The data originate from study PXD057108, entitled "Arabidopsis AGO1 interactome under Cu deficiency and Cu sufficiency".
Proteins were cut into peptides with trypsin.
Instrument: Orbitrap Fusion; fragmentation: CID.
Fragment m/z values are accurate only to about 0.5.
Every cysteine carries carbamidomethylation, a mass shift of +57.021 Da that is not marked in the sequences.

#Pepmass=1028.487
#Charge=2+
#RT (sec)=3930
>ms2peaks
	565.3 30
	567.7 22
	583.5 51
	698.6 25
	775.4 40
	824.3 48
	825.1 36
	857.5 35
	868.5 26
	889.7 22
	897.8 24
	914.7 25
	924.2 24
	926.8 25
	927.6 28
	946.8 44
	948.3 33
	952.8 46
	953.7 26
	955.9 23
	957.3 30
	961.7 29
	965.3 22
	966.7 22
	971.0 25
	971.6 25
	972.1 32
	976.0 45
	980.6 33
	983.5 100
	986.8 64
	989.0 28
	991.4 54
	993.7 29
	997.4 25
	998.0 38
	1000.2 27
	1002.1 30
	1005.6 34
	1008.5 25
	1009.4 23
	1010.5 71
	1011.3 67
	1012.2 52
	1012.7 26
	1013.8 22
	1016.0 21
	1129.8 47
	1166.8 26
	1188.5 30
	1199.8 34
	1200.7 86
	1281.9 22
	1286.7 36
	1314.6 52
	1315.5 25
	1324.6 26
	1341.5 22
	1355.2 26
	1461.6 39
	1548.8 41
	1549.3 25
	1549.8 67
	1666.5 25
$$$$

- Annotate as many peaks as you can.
  583.5 -> y5, 698.6 -> y6, 868.5 -> y8, 983.5 -> y9, 1199.8 -> y11, 1314.6 -> y12, 1461.6 -> y13, 1548.8 -> y14, 824.3 -> y15^2+, 926.8 -> y17^2+, 1000.2 -> y18^2+, 857.5 -> b8, 1188.5 -> b11, 966.7 -> y9-17, 1315.5 -> y12 M+1

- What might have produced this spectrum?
  GFGFVSFDSEDAVDSVLHK - confident, 99%

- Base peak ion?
  mz=983.5; ion=y9; description=the last 9 residues (DAVDSVLHK), charge 1+